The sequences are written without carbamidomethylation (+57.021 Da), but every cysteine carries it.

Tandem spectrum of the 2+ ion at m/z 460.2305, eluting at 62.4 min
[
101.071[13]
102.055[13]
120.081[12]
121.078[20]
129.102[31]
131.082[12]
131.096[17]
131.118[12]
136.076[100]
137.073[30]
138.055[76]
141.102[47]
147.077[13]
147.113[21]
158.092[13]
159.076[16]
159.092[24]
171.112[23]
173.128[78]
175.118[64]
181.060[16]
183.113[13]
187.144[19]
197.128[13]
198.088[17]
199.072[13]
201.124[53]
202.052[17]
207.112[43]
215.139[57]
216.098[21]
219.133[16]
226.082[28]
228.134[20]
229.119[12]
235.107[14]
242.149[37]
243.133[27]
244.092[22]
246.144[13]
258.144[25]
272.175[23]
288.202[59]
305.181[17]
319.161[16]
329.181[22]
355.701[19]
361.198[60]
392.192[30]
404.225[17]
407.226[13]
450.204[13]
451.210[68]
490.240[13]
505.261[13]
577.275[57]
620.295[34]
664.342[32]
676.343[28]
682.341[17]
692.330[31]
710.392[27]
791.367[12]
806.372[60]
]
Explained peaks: 147.113: y(1), 319.161: y(3), 450.204: y(4), 692.330: y(6), 806.372: y(7), 228.134: b(2), 129.102: y(1)-H2O, 329.181: a(3), 102.055: imm(E)
Likeliest peptide: INELMGDK
Confidence in the match: strong
Mass error: -1.8 ppm
Explained intensity: 13%
Backbone bonds with an ion: 5 of 7

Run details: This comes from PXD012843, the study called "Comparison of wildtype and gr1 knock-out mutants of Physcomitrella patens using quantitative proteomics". The sample was prepared from Physcomitrium patens. 15N metabolic labelling of protonema, mill homogenisation, SDS extraction, FASP tryptic digestion; nanoLC C18 50 cm gradient on Q Exactive Plus, positive mode, top-12 HCD data-dependent acquisition. Conditions of this sample: material: protonema; treatment: low light; mixed genotypes: wild type background (plastid roGFP2 sensor line) and gr1 knockout. The protease here was trypsin. The spectra were recorded with HCD fragmentation.